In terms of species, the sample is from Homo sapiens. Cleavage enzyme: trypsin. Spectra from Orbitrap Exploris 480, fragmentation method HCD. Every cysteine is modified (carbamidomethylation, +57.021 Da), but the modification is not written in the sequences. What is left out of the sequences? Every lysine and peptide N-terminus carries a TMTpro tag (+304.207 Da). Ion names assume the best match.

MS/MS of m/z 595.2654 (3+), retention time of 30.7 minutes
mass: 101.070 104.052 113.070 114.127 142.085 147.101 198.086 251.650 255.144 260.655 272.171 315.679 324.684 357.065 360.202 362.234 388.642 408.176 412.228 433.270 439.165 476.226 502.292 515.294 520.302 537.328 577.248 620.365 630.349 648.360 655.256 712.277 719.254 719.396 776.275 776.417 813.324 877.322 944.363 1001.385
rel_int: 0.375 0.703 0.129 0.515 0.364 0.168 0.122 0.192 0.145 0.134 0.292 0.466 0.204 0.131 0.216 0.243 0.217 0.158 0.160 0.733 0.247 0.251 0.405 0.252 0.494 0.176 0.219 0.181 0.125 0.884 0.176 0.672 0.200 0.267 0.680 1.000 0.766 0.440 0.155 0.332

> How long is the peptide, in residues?
14 amino acid residues.

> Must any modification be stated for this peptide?
Yes, it has phosphorylation on Y10 and oxidation on M12.

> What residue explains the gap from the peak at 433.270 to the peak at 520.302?
Peak-to-peak difference 87.032; matches serine (S), residue mass 87.032.

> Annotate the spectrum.
| m/z | ion |
|---|---|
| 272.17 | y2 |
| 476.23 | y4 |
| 719.25 | y5 |
| 776.28 | y6 |
| 388.64 | y6 2+ |
| 877.32 | y7 |
| 439.17 | y7 2+ |
| 362.23 | b1 |
| 433.27 | b2 |
| 520.30 | b3 |
| 648.36 | b4 |
| 719.40 | b5 |
| 776.42 | b6 |
| 255.14 | y2-NH3 |
| 412.23 | y4-CH4SO |
| 655.26 | y5-CH4SO |
| 712.28 | y6-CH4SO |
| 813.32 | y7-CH4SO |
| 944.36 | y8-CH4SO |
| 1001.39 | y9-CH4SO |
| 502.29 | b3-H2O |
| 630.35 | b4-H2O |
| 620.37 | a4 |
| 101.07 | immonium Q |
| 104.05 | immonium M |

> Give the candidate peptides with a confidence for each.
{"GASQAGMTGY[Phospho]GM[Oxidation]PR": "very strong"}

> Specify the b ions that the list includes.
b1, b2, b3, b4, b5 and b6.

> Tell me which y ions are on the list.
y2, y4, y5, y6 and y7.

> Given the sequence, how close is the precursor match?
Against the calculated m/z of 595.2658, the error is -0.6 ppm.